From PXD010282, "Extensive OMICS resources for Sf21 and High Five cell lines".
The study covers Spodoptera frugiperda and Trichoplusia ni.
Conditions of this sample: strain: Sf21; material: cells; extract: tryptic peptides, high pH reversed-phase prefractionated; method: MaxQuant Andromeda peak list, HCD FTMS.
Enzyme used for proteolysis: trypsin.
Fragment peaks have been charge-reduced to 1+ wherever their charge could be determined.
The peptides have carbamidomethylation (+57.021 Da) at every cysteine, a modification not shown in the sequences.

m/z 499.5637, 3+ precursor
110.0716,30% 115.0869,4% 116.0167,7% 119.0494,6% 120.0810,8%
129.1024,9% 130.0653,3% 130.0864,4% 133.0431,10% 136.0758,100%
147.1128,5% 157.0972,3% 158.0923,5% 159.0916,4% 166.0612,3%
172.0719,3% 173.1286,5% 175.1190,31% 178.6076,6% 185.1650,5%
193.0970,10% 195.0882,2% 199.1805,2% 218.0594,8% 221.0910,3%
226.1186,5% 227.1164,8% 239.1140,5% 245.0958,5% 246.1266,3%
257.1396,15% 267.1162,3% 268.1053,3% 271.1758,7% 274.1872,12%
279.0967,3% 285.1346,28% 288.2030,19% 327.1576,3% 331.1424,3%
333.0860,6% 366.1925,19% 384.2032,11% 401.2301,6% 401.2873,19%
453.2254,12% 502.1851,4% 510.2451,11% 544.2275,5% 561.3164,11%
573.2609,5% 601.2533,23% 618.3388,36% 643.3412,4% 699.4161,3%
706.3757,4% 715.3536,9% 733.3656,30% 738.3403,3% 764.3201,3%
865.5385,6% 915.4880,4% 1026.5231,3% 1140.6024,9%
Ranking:
#1 HFVCGYDGCILR | 99%
Modifications: only the fixed ones
Formula: C65H97N19O18S2
Calculated mass: 1495.6700 Da
Precursor mass error: -0.5 ppm
Cleavages seen: 9 of 11
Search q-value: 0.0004
Observed mass: 1495.669 Da
Peak labels:
110.0716,30%[H immonium] 115.0869,4%[?] 116.0167,7%[?] 119.0494,6%[?] 120.0810,8%[F immonium]
129.1024,9%[?] 130.0653,3%[?] 130.0864,4%[?] 133.0431,10%[C(cam) immonium] 136.0758,100%[Y immonium]
147.1128,5%[?] 157.0972,3%[?] 158.0923,5%[y1-NH3] 159.0916,4%[?] 166.0612,3%[?]
172.0719,3%[?] 173.1286,5%[?] 175.1190,31%[y1] 178.6076,6%[?] 185.1650,5%[?]
193.0970,10%[internal GY-CO] 195.0882,2%[?] 199.1805,2%[?] 218.0594,8%[internal CG] 221.0910,3%[internal GY]
226.1186,5%[?] 227.1164,8%[?] 239.1140,5%[?] 245.0958,5%[?] 246.1266,3%[?]
257.1396,15%[a2] 267.1162,3%[?] 268.1053,3%[?] 271.1758,7%[y2-NH3] 274.1872,12%[?]
279.0967,3%[internal YD] 285.1346,28%[b2] 288.2030,19%[y2] 327.1576,3%[?] 331.1424,3%[internal GCI]
333.0860,6%[internal DGC] 366.1925,19%[b3-H2O] 384.2032,11%[b3] 401.2301,6%[?] 401.2873,19%[y3]
453.2254,12%[?] 502.1851,4%[?] 510.2451,11%[?] 544.2275,5%[?] 561.3164,11%[y4]
573.2609,5%[a5] 601.2533,23%[b5] 618.3388,36%[y5] 643.3412,4%[?] 699.4161,3%[?]
706.3757,4%[?] 715.3536,9%[y6-H2O] 733.3656,30%[y6] 738.3403,3%[?] 764.3201,3%[b6]
865.5385,6%[?] 915.4880,4%[?] 1026.5231,3%[?] 1140.6024,9%[?]